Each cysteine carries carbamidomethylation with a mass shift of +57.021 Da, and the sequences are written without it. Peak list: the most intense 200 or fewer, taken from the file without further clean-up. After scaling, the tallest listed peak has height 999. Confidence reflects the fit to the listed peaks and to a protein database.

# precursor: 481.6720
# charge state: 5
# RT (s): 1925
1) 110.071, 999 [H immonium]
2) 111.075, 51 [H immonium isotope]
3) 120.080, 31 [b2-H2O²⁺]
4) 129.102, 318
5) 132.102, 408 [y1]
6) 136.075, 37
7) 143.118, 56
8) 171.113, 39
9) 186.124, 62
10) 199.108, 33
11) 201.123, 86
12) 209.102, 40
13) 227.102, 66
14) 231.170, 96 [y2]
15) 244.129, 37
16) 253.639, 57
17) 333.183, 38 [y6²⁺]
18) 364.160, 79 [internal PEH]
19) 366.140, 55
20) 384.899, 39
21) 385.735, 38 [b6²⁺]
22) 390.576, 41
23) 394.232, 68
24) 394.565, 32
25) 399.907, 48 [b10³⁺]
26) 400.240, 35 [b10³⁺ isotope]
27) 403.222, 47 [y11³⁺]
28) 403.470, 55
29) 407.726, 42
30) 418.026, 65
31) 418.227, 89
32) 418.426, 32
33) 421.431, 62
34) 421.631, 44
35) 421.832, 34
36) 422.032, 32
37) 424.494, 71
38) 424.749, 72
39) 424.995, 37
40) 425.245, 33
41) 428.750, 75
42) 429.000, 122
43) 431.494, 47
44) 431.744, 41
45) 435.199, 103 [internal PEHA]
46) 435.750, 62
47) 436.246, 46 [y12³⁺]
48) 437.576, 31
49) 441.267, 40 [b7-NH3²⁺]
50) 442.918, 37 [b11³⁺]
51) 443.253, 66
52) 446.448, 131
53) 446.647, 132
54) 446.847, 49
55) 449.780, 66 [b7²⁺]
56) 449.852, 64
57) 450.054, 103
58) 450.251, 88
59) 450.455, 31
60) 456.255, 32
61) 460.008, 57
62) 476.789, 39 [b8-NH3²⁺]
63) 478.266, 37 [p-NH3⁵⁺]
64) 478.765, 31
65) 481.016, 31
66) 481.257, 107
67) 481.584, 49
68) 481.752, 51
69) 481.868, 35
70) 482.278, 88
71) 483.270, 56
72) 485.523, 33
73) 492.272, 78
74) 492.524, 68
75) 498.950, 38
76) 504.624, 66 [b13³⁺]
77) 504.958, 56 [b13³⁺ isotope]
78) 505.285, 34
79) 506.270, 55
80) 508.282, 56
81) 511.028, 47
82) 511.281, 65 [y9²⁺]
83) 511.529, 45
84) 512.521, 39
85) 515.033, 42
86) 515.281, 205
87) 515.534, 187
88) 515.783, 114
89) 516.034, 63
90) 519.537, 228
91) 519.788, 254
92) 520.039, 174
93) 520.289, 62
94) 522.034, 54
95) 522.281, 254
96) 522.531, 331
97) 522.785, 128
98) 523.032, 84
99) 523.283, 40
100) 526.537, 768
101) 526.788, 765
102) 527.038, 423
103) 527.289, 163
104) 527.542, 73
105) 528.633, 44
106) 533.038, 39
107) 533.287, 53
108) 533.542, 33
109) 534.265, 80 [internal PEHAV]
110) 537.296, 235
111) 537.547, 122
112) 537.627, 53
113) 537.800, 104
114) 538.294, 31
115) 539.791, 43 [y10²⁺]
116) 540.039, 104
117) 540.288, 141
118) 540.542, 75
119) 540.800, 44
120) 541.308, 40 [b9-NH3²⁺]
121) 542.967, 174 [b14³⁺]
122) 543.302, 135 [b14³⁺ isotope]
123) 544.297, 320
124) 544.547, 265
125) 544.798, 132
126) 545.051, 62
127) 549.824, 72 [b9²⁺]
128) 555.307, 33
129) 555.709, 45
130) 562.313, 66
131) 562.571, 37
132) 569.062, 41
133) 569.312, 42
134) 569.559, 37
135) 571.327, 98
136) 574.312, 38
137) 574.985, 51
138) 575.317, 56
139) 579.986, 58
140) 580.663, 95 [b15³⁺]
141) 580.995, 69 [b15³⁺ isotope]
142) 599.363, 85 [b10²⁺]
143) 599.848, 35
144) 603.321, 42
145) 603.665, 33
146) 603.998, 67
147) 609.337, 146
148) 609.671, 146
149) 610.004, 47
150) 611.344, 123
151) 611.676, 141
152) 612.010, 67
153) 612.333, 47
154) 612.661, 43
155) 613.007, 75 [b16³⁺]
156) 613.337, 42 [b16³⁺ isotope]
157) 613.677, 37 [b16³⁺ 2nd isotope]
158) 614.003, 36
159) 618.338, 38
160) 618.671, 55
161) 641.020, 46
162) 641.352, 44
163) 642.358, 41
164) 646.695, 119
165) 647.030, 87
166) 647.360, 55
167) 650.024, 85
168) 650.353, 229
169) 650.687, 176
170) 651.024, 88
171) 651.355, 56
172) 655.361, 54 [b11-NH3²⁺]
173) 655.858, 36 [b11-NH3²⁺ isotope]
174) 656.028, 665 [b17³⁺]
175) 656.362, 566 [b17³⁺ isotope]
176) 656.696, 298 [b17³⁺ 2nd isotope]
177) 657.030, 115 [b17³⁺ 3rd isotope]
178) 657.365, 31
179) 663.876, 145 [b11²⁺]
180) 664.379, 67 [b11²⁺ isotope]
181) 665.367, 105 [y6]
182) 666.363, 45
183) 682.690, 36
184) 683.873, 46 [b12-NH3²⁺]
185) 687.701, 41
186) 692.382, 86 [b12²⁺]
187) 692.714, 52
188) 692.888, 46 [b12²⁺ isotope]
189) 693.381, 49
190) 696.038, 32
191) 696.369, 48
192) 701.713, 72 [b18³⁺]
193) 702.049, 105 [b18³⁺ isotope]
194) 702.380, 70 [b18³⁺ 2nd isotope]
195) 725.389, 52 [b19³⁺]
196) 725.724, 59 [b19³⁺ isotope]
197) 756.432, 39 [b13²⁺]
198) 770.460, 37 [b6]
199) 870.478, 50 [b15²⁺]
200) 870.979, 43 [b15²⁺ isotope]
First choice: KQRTQKKAEVEGKDLPEHAVL
Estimated probability: 99%
Close rivals: nothing close
Precursor mass error: +0.1 ppm
Share of listed intensity explained: 32%
Bonds covered: 14 of 20
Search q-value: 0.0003
Stretches of unproven order: K1-K6, A8-E9

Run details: The biological material was derived from Homo sapiens. Sample details: material: prefrontal cortex, sarkosyl-insoluble filament extract; clinical group: FTLD-TDP type C; extract: sarkosyl-insoluble, chymotrypsin digest; fraction: 3. The digesting enzyme was chymotrypsin. Peptides were fragmented with HCD and the spectra were recorded on Q Exactive Plus.